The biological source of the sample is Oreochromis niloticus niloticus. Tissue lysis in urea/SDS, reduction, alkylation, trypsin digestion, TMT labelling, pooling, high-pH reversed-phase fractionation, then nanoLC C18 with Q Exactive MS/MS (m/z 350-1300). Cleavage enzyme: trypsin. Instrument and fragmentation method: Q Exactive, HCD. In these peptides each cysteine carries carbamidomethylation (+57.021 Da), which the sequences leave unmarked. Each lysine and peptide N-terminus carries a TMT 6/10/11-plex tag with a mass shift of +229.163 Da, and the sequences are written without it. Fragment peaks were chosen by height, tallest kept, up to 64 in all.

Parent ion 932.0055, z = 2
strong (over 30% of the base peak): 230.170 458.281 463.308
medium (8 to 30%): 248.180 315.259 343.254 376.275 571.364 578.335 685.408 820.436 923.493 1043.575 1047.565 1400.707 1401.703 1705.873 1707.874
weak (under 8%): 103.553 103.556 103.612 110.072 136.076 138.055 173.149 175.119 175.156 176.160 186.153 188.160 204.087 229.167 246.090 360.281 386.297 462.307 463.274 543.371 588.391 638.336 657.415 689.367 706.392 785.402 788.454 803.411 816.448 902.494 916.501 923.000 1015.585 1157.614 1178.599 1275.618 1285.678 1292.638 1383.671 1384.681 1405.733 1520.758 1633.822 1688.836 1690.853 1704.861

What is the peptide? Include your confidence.
1) IDLNMNINQDSK | almost certain

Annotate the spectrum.
cleaved tag = 230.170, internal NM = 246.090, a1 = 315.259, b1 = 343.254, y1 = 376.275, b2 = 458.281, y2 = 463.308, a3 = 543.371, b3 = 571.364, y3 = 578.335, a4 = 657.415, b4 = 685.408, y4-NH3 = 689.367, y4 = 706.392, a5 = 788.454, y5-NH3 = 803.411, b5 = 816.448, y5 = 820.436, y6-NH3 = 916.501, prec-H2O 2+ = 923.000, prec-NH3 2+ = 923.493, a7 = 1015.585, b7 = 1043.575, y7 = 1047.565, b8 = 1157.614, y8 = 1178.599, y9-NH3 = 1275.618, b9 = 1285.678, y9 = 1292.638, b10-NH3 = 1383.671, b10-NH3 isotope = 1384.681, b10 = 1400.707, b10 isotope = 1401.703, y10 = 1405.733, y11 = 1520.758

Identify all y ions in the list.
y1, y2, y3, y4, y5, y7, y8, y9, y10 and y11.

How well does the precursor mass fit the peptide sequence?
The calculated value is m/z 932.0059, and the resulting error is -0.5 ppm.